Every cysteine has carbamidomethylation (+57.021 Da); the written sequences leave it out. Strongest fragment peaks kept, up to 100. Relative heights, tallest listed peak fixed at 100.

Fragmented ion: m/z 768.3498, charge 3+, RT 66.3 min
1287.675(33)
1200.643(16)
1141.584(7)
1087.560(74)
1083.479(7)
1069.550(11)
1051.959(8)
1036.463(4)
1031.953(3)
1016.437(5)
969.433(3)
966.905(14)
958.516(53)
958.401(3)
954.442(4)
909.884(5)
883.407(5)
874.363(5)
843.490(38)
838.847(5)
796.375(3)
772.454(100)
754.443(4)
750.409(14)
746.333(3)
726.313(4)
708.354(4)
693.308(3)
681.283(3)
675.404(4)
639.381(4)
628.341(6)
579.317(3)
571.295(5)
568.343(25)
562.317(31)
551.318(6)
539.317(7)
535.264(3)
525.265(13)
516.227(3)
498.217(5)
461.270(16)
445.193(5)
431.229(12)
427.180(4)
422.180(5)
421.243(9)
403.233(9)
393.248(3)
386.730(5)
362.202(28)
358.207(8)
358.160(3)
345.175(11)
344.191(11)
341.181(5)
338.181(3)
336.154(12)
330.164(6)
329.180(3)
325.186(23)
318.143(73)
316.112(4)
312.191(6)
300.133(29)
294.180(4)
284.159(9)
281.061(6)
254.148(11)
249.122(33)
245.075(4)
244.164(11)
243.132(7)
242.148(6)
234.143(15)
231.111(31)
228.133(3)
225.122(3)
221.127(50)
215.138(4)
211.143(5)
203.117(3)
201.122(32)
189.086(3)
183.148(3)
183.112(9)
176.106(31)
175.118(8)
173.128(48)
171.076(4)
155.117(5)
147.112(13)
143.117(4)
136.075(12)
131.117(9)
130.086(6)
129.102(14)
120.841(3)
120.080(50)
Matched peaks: 175.12 is y1 | 422.18 is y3 | 535.26 is y4 | 796.38 is y6 | 883.41 is y7 | 954.44 is y8 | 1083.48 is y9 | 838.85 is y15^2+ | 874.36 is y16^2+ | 909.88 is y17^2+ | 966.91 is y18^2+ | 1016.44 is y19^2+ | 1051.96 is y20^2+ | 201.12 is b2 | 1036.46 is b11 | 958.40 is y18-NH3^2+ | 183.11 is b2-H2O | 254.15 is b3-H2O | 173.13 is a2 | 244.16 is a3 | 120.08 is immonium F
Sequence: VTAVNAAGNSEPSEASNFISCR plus a sodium ion in place of a proton (+21.982 Da), site not determined
Estimated confidence: 75%
Alternative assignments: none close

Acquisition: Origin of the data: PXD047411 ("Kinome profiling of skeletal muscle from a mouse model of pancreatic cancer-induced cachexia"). Organism(s): Mus musculus. Conditions of this sample: strain: C57BL/6J; material: quadriceps muscle; extract: multiplexed kinase inhibitor bead enrichment. Peptides were generated by digestion with trypsin. Acquired on Q Exactive HF with HCD.